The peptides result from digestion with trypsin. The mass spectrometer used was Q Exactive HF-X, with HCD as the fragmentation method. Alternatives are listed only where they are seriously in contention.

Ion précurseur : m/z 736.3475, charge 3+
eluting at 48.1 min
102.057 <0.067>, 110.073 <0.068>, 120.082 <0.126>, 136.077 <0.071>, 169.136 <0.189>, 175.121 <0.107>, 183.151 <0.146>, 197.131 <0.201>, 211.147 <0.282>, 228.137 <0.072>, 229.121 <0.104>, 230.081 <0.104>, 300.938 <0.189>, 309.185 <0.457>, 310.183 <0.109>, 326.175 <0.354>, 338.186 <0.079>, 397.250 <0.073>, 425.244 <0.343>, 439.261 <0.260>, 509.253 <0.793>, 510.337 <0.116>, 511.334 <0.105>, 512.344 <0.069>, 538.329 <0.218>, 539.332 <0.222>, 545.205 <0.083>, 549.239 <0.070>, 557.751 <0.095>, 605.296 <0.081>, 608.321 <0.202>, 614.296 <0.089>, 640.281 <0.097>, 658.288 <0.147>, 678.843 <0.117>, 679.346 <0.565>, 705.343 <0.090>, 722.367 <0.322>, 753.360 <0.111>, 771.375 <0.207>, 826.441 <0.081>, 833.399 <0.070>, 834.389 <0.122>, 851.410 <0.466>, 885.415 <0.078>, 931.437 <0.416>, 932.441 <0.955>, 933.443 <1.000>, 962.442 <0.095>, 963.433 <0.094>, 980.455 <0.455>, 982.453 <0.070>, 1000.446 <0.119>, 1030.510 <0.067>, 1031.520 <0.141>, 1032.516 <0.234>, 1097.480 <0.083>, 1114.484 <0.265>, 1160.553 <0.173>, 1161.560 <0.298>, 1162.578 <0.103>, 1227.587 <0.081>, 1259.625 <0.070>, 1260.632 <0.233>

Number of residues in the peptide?
18 residues long.

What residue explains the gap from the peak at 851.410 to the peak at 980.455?
The gap comes to 129.045. The residue that fits is glutamate (E), residue mass 129.043.

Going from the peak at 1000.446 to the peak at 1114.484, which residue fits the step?
The spacing of 114.038 matches asparagine (N), whose residue mass is 114.043.

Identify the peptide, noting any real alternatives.
EYHDLLNDNLEENVGNYR
Estimated probability: 99%

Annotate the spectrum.
175.121,y1 +R
338.186,y2 +Y
509.253,y4 +GN
608.321,y5 +V
722.367,y6 +N
851.410,y7 +E
980.455,y8 +E
545.205,b4
658.288,b5 +L
771.375,b6 +L
885.415,b7 +N
1000.446,b8 +D
1114.484,b9 +N
557.751,b9(2+)
1227.587,b10 +L
614.296,b10(2+)
705.343,y6-17
833.399,y7-18
834.389,y7-17
962.442,y8-18
963.433,y8-17
640.281,b5-18
753.360,b6-18
549.239,b9-17(2+)
102.057,a1
110.073,Imm-H
136.077,Imm-Y

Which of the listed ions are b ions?
b4, b5, b6, b7, b8, b9 and b10.